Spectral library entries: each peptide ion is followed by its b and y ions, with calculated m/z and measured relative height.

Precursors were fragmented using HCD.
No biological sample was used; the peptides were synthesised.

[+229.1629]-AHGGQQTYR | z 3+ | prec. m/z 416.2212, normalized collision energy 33
m/z: 175.119, i: 36, label: y1
m/z: 219.637, i: 100, label: b2(2+)
m/z: 248.147, i: 52, label: b3(2+)
m/z: 276.658, i: 34, label: b4(2+)
m/z: 301.207, i: 44, label: b1
m/z: 338.182, i: 17, label: y2
m/z: 340.688, i: 36, label: b5(2+)
m/z: 404.717, i: 16, label: b6(2+)
m/z: 438.266, i: 36, label: b2
m/z: 439.230, i: 47, label: y3
m/z: 455.241, i: 5, label: b7(2+)
m/z: 473.728, i: 4, label: y8(2+)
m/z: 495.288, i: 10, label: b3
m/z: 552.309, i: 32, label: b4
m/z: 567.289, i: 51, label: y4
m/z: 680.368, i: 13, label: b5
m/z: 695.347, i: 14, label: y5
m/z: 752.369, i: 13, label: y6
m/z: 809.390, i: 18, label: y7

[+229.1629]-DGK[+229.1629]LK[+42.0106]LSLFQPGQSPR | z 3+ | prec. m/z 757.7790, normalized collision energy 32
m/z: 175.119, i: 4, label: y1
m/z: 272.172, i: 13, label: y2
m/z: 345.197, i: 20, label: b1
m/z: 359.204, i: 7, label: y3
m/z: 380.242, i: 8, label: b3(2+)
m/z: 436.784, i: 16, label: b4(2+)
m/z: 521.837, i: 73, label: b5(2+)
m/z: 544.284, i: 8, label: y5
m/z: 578.379, i: 54, label: b6(2+)
m/z: 621.895, i: 70, label: b7(2+)
m/z: 641.337, i: 87, label: y6
m/z: 678.437, i: 67, label: b8(2+)
m/z: 751.971, i: 61, label: b9(2+)
m/z: 769.395, i: 33, label: y7
m/z: 816.000, i: 100, label: b10(2+)
m/z: 893.037, i: 6, label: b12(2+)
m/z: 916.464, i: 39, label: y8
m/z: 957.067, i: 5, label: b13(2+)
m/z: 964.070, i: 29, label: y15(2+)
m/z: 1000.583, i: 4, label: b14(2+)
m/z: 1029.548, i: 16, label: y9
m/z: 1049.109, i: 7, label: b15(2+)
m/z: 1116.580, i: 34, label: y10
m/z: 1229.664, i: 16, label: y11
m/z: 1399.769, i: 6, label: y12

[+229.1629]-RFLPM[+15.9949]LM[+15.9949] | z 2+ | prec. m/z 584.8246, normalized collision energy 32
m/z: 166.053, i: 66, label: y1
m/z: 279.137, i: 41, label: y2
m/z: 372.242, i: 23, label: b4(2+)
m/z: 386.271, i: 13, label: b1
m/z: 426.173, i: 4, label: y3
m/z: 445.760, i: 100, label: b5(2+)
m/z: 502.302, i: 61, label: b6(2+)
m/z: 523.225, i: 43, label: y4
m/z: 533.340, i: 15, label: b2
m/z: 636.310, i: 5, label: y5
m/z: 646.424, i: 75, label: b3
m/z: 743.477, i: 4, label: b4
m/z: 890.512, i: 32, label: b5
m/z: 1003.596, i: 14, label: b6

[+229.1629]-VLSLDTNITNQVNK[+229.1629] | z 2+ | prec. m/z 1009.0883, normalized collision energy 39
m/z: 329.239, i: 100, label: b1
m/z: 376.276, i: 70, label: y1
m/z: 442.323, i: 57, label: b2
m/z: 490.319, i: 68, label: y2
m/z: 523.314, i: 7, label: y7(2+)
m/z: 529.355, i: 43, label: b3
m/z: 589.387, i: 28, label: y3
m/z: 642.439, i: 15, label: b4
m/z: 717.446, i: 15, label: y4
m/z: 757.466, i: 46, label: b5
m/z: 831.489, i: 16, label: y5
m/z: 858.513, i: 10, label: b6
m/z: 932.536, i: 23, label: y6
m/z: 972.556, i: 23, label: b7
m/z: 1045.620, i: 5, label: y7
m/z: 1085.640, i: 8, label: b8
m/z: 1159.663, i: 4, label: y8
m/z: 1260.711, i: 6, label: y9
m/z: 1300.731, i: 4, label: b10

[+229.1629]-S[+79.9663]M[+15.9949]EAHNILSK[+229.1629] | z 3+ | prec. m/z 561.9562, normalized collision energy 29
m/z: 376.276, i: 17, label: y1
m/z: 397.169, i: 3, label: b1
m/z: 441.175, i: 32, label: b5(2+)
m/z: 463.308, i: 74, label: y2
m/z: 470.793, i: 9, label: y6(2+)
m/z: 498.196, i: 100, label: b6(2+)
m/z: 554.738, i: 54, label: b7(2+)
m/z: 570.832, i: 1, label: y8(2+)
m/z: 576.392, i: 95, label: y3
m/z: 611.280, i: 11, label: b8(2+)
m/z: 644.350, i: 3, label: y9(2+)
m/z: 673.247, i: 7, label: b3
m/z: 689.476, i: 27, label: y4
m/z: 744.284, i: 11, label: b4
m/z: 803.519, i: 20, label: y5
m/z: 881.343, i: 3, label: b5

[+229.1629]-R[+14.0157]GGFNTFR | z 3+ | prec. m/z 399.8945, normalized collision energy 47
m/z: 175.119, i: 100, label: y1
m/z: 200.647, i: 4, label: b1(2+)
m/z: 229.158, i: 5, label: b2(2+)
m/z: 257.669, i: 14, label: b3(2+)
m/z: 322.187, i: 25, label: y2
m/z: 331.203, i: 10, label: b4(2+)
m/z: 388.224, i: 29, label: b5(2+)
m/z: 423.235, i: 17, label: y3
m/z: 514.330, i: 4, label: b3
m/z: 537.278, i: 13, label: y4
m/z: 661.398, i: 6, label: b4
m/z: 684.346, i: 3, label: y5
m/z: 775.441, i: 7, label: b5
m/z: 798.389, i: 10, label: y7

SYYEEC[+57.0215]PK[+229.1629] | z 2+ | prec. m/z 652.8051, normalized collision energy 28
m/z: 251.103, i: 21, label: b2
m/z: 376.276, i: 9, label: y1
m/z: 381.704, i: 7, label: y4(2+)
m/z: 414.166, i: 14, label: b3
m/z: 473.328, i: 100, label: y2
m/z: 527.757, i: 18, label: y6(2+)
m/z: 543.209, i: 10, label: b4
m/z: 633.359, i: 41, label: y3
m/z: 672.251, i: 5, label: b5
m/z: 762.402, i: 28, label: y4
m/z: 832.282, i: 6, label: b6
m/z: 891.444, i: 18, label: y5
m/z: 1054.508, i: 5, label: y6

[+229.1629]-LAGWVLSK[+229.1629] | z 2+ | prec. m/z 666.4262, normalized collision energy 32
m/z: 343.254, i: 100, label: b1
m/z: 376.276, i: 36, label: y1
m/z: 414.291, i: 68, label: b2
m/z: 463.308, i: 72, label: y2
m/z: 471.313, i: 44, label: b3
m/z: 576.392, i: 88, label: y3
m/z: 657.392, i: 80, label: b4
m/z: 675.460, i: 66, label: y4
m/z: 756.461, i: 70, label: b5
m/z: 861.540, i: 24, label: y5
m/z: 869.545, i: 39, label: b6
m/z: 918.561, i: 66, label: y6
m/z: 956.577, i: 15, label: b7
m/z: 989.598, i: 91, label: y7

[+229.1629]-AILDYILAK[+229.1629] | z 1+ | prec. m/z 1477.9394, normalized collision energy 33
m/z: 301.207, i: 17, label: b1
m/z: 376.276, i: 38, label: y1
m/z: 414.291, i: 25, label: b2
m/z: 447.313, i: 44, label: y2
m/z: 527.375, i: 17, label: b3
m/z: 560.397, i: 47, label: y3
m/z: 642.402, i: 100, label: b4
m/z: 673.481, i: 18, label: y4
m/z: 805.466, i: 89, label: b5
m/z: 836.544, i: 57, label: y5
m/z: 918.550, i: 84, label: b6
m/z: 951.571, i: 17, label: y6
m/z: 1031.634, i: 69, label: b7
m/z: 1064.655, i: 11, label: y7
m/z: 1102.671, i: 42, label: b8
m/z: 1177.739, i: 8, label: y8

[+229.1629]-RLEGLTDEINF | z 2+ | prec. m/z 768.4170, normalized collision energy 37
m/z: 166.086, i: 8, label: y1
m/z: 280.129, i: 9, label: y2
m/z: 386.271, i: 7, label: b1
m/z: 399.755, i: 3, label: b5(2+)
m/z: 450.279, i: 3, label: b6(2+)
m/z: 499.355, i: 2, label: b2
m/z: 507.793, i: 100, label: b7(2+)
m/z: 572.314, i: 61, label: b8(2+)
m/z: 628.398, i: 8, label: b3
m/z: 628.856, i: 12, label: b9(2+)
m/z: 685.878, i: 12, label: b10(2+)
m/z: 798.503, i: 4, label: b5
m/z: 1014.578, i: 52, label: b7
m/z: 1143.621, i: 41, label: b8
m/z: 1256.705, i: 5, label: b9
m/z: 1370.748, i: 2, label: b10

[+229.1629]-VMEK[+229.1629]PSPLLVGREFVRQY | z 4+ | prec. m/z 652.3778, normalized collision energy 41
m/z: 104.051, i: 3, label: imm M
m/z: 182.081, i: 21, label: y1
m/z: 310.140, i: 6, label: y2
m/z: 329.239, i: 42, label: b1
m/z: 460.279, i: 25, label: b2
m/z: 466.241, i: 9, label: y3
m/z: 473.793, i: 100, label: b4(2+)
m/z: 499.264, i: 5, label: y7(2+)
m/z: 522.320, i: 4, label: b5(2+)
m/z: 527.775, i: 2, label: y8(2+)
m/z: 565.836, i: 87, label: b6(2+)
m/z: 577.309, i: 4, label: y9(2+)
m/z: 589.322, i: 32, label: b3
m/z: 614.362, i: 7, label: b7(2+)
m/z: 632.378, i: 7, label: b13(3+)
m/z: 633.851, i: 3, label: y10(2+)
m/z: 670.904, i: 68, label: b8(2+)
m/z: 673.396, i: 11, label: y15(3+)
m/z: 681.401, i: 7, label: b14(3+)
m/z: 690.393, i: 2, label: y11(2+)
m/z: 714.423, i: 14, label: b15(3+)
m/z: 716.411, i: 4, label: y16(3+)
m/z: 727.446, i: 22, label: b9(2+)
m/z: 738.920, i: 8, label: y12(2+)
m/z: 760.091, i: 8, label: y17(3+)
m/z: 766.457, i: 3, label: b16(3+)
m/z: 776.980, i: 6, label: b10(2+)
m/z: 782.436, i: 3, label: y13(2+)
m/z: 805.491, i: 2, label: b11(2+)
m/z: 830.962, i: 19, label: y14(2+)
m/z: 841.420, i: 11, label: y6
m/z: 946.580, i: 2, label: b4
m/z: 1009.591, i: 5, label: y15(2+)
m/z: 1139.633, i: 4, label: y17(2+)

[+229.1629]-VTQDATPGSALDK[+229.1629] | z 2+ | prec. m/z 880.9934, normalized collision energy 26
m/z: 329.239, i: 40, label: b1
m/z: 376.276, i: 100, label: y1
m/z: 673.372, i: 80, label: b4
m/z: 744.409, i: 20, label: b5
m/z: 845.457, i: 100, label: b6
m/z: 916.530, i: 100, label: y7
m/z: 1088.615, i: 60, label: y9
m/z: 1385.711, i: 60, label: b12
m/z: 1432.748, i: 20, label: y12